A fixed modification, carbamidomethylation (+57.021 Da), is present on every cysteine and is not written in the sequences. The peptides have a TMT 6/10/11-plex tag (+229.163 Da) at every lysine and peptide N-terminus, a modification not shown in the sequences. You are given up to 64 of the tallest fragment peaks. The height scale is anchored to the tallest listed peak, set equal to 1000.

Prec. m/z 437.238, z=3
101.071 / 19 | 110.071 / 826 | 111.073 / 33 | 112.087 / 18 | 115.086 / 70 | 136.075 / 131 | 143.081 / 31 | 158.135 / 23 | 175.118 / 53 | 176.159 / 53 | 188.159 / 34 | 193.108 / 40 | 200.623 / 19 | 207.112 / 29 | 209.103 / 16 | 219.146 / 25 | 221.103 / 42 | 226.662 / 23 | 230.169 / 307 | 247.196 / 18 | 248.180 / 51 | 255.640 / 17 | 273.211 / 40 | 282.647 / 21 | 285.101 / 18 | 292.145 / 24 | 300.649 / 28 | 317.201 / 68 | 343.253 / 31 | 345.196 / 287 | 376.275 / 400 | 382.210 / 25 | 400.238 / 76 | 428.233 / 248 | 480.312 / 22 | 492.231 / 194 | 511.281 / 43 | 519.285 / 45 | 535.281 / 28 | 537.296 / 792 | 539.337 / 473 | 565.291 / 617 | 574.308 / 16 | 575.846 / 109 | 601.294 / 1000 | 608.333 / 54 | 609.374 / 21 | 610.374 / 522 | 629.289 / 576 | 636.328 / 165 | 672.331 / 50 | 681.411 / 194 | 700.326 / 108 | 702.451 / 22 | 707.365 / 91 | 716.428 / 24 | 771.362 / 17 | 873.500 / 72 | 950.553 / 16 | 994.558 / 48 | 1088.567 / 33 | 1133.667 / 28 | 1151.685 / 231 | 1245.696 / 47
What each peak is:
| m/z | ion |
|---|---|
| 376.28 | y1 |
| 539.34 | y2 |
| 610.37 | y3 |
| 681.41 | y4 |
| 345.20 | b1 |
| 492.23 | b2 |
| 629.29 | b3 |
| 700.33 | b4 |
| 771.36 | b5 |
| 428.23 | b2-CH4SO |
| 565.29 | b3-CH4SO |
| 636.33 | b4-CH4SO |
| 707.37 | b5-CH4SO |
| 317.20 | a1 |
| 601.29 | a3 |
| 672.33 | a4 |
| 115.09 | int(AA-CO) |
| 143.08 | int(AA) |
| 209.10 | int(HA) |
| 285.10 | int(M(+15.99)H) |
| 110.07 | imm H |
| 136.08 | imm Y |
| 230.17 | whole tag |
| 111.07 | imm H iso1 |
Candidates, best first:
#1 DM(+15.99)HAAYK - secure
PTMs: oxidation on M2; Formula: C52[13C]8H94N12[15N]2O16S; Calculated monoisotopic mass: 1308.6902 Da; Explained intensity: 73%; Bonds covered: 6 of 6; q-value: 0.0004; Precursor neutral mass: 1308.692 Da; Order taken from the database: none

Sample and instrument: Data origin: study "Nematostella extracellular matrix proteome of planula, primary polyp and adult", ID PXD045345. In terms of species, the sample is from Nematostella vectensis. Conditions of this sample: material: decellularized mesoglea (extracellular matrix). Proteolytic enzyme: trypsin. The spectra were recorded on Q Exactive.